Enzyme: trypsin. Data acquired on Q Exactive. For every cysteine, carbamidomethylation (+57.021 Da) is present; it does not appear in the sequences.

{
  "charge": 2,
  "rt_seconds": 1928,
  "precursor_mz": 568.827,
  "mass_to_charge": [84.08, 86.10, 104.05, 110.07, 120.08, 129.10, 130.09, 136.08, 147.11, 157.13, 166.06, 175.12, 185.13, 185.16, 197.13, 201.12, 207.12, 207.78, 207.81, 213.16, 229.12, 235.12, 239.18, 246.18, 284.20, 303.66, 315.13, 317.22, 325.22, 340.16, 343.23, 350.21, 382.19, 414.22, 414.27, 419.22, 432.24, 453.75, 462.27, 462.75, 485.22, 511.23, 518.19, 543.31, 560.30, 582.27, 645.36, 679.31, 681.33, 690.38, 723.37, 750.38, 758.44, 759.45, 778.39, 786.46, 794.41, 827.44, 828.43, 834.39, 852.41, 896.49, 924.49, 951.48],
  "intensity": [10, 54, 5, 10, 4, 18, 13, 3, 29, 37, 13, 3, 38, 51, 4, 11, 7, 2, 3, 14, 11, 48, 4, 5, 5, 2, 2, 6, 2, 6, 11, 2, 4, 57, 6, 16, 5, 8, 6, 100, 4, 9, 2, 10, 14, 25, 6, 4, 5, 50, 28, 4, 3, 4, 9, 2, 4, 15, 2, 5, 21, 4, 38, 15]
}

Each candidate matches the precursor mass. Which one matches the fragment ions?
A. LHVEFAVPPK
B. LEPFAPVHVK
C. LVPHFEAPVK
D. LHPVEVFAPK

C. Number of matched b and y ions: 2 for A, 2 for B, 12 for C and 3 for D.

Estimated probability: 99%
Fragment annotation:
- 147.11: y(1)
- 246.18: y(2)
- 343.23: y(3)
- 414.27: y(4)
- 543.31: y(5)
- 690.38: y(6)
- 827.44: y(7)
- 414.22: y(7)(2+)
- 924.49: y(8)
- 462.75: y(8)(2+)
- 213.16: b(2)
- 794.41: b(7)
- 129.10: y(1)-H2O
- 130.09: y(1)-NH3
- 325.22: y(3)-H2O
- 453.75: y(8)-H2O(2+)
- 185.16: a(2)
- 197.13: VP internal
- 207.12: PH-CO internal
- 235.12: PH internal
- 382.19: PHF internal
- 485.22: HFEA internal
- 511.23: PHFE internal
- 582.27: PHFEA internal
- 84.08: immonium K-NH3
- 86.10: immonium L/I
- 110.07: immonium H
- 120.08: immonium F
Further peaks fit a co-eluting peptide: ALVEYGADAVK, 2+, precursor 568.30. Ions: b(2) 185.13, b(3) 284.20, y(3) 317.22, y(4) 432.24, y(6) 560.30, y(7) 723.37, y(8) 852.41, y(9) 951.48